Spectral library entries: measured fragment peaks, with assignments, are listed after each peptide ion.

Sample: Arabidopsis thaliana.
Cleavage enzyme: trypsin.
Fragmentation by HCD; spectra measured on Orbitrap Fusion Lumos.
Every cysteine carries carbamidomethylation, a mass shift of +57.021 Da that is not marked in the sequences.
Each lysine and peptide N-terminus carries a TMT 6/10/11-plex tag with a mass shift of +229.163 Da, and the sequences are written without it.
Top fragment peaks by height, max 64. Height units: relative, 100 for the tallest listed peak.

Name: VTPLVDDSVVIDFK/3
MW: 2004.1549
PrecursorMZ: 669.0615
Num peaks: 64
120.081 9 imm(F)
136.075 4
159.091 5
178.304 9
178.314 35
185.165 6
215.102 4 int VD
230.170 16 tag ion
300.082 14
329.239 4 b1
330.130 5 int VDD
370.249 9
376.276 34 y1
430.286 13 b2
442.240 11
457.252 6
475.344 18
477.759 11
489.360 5
499.344 12 a3
519.286 4
519.786 6
523.344 39 y2
528.793 5
562.355 9
588.429 13
610.313 8
611.298 4
633.334 6
635.846 6
638.371 37 y3
640.423 39 b4
647.677 6
648.011 100
664.850 7
688.326 5
709.478 4
715.381 10
727.336 5
729.376 5
735.497 21
739.491 25 b5
751.455 33 y4
792.414 3
801.412 4
802.413 5
814.450 7
842.461 4
850.523 24 y5
854.519 5 b6
875.448 4
883.474 7
892.451 7
892.951 19
901.485 4
913.501 4
924.952 5
969.546 10 b7
972.516 5
974.515 9
1038.566 35 b8-H2O
1056.578 17 b8
1155.648 8 b9
1157.599 8
Confidence in the match: high, 99%

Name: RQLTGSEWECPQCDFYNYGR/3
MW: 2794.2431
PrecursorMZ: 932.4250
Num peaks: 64
138.055 64
148.636 11
148.645 24
148.655 12
159.092 24 imm(W)
168.066 20
175.119 24 y1
178.307 27
186.076 17
204.087 61
230.114 10
230.171 50 tag ion
315.260 13
343.255 18
369.213 11
376.277 27
416.236 12
443.734 11
479.252 13
487.287 13
501.285 45 b7(2+)
509.250 11 y4
528.786 11
544.369 13
553.296 11
564.304 15
580.326 10
594.325 19 b8(2+)
617.339 10
644.849 16
658.846 45 b9(2+)
660.281 20 y10(2+)
672.314 10 y5
693.357 15
724.866 39
738.863 21 b10(2+)
819.382 30 y6
874.940 14
914.489 22
915.476 16
918.450 16
923.449 61
923.948 100
934.410 19 y7
957.497 16
973.564 11 a7
988.945 12 b14(2+)
1001.561 29 b7
1030.998 14
1031.498 22
1094.440 40 y8
1094.567 11
1128.606 10
1187.630 10
1196.102 12
1205.479 10
1288.697 14 a9
1316.680 18 b9
1319.553 64 y10
1479.585 15 y11
1520.661 10
1521.657 11
1688.757 11
1707.808 12
Confidence in the match: high, 99%

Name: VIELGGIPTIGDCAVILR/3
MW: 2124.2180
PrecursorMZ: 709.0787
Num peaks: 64
120.081 4
136.076 4
143.118 2 int LG-CO
171.113 11 int LG
175.119 11 y1
178.305 10
178.315 18
181.097 10 int PT-H2O
183.149 25 int IP-CO
187.144 3
197.129 2
199.108 12 int PT
211.144 16 int IP
230.170 9 tag ion
288.204 3 y2
294.182 4
329.239 8 b1
371.240 4
376.276 14
401.288 6 y3
442.323 8 b2
477.324 7
484.240 3 int PTIGD
489.361 3
499.343 2
500.355 3 y4
571.366 18 b3
576.393 6
582.792 6
607.832 9 y11(2+)
616.280 3
666.438 2 b4-H2O
684.450 13 b4
731.424 17 y6
733.316 3
734.317 5
741.472 14 b5
770.499 5 a6
797.491 5
798.493 100 b6
798.579 2
822.421 4
846.450 7 y7
883.581 20 a7
903.472 53 y8
905.362 3
906.364 4
907.364 6
911.577 35 b7
921.489 4
1016.556 22 y9
1036.408 3
1091.420 2
1091.667 3 b9-H2O
1092.425 9
1093.428 20
1117.603 17 y10
1127.586 7
1164.569 4
1196.646 6 y11-H2O
1205.509 8
1206.513 23
1214.657 39 y11
1319.599 4
Confidence in the match: high, 99%

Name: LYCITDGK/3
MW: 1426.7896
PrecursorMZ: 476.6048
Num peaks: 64
110.071 12
116.017 14
120.081 12
133.043 20 imm(C(cam))
136.076 21 imm(Y)
169.134 5
171.077 3
175.119 4
176.160 3
178.313 8
189.087 3 int TD-CO
215.139 4 int IT
217.082 5 int TD
221.084 3
225.043 5
230.171 37 tag ion
239.095 5
239.666 4
286.703 10
295.103 3
299.063 4
315.260 9 a1
343.255 33 b1
359.214 12
376.277 47 y1
377.240 5
398.713 3
424.252 11
432.295 5
433.298 100 y2
440.745 9
456.267 7
469.298 3
506.319 58 b2
523.346 31
523.785 6
530.315 6 y3-H2O
532.367 6
547.323 3
548.326 65 y3
559.307 4
569.352 4
572.398 42
575.341 32
587.317 4
594.350 4
629.332 10
631.363 6 y4-H2O
638.357 27 a3
641.347 6
649.373 46 y4
656.384 7
659.358 7
665.348 4
666.350 82 b3
705.346 9
715.420 4
725.405 18
743.415 19
751.439 7 a4
754.381 5
779.434 12 b4
796.417 6
909.501 5
Confidence in the match: high, 99%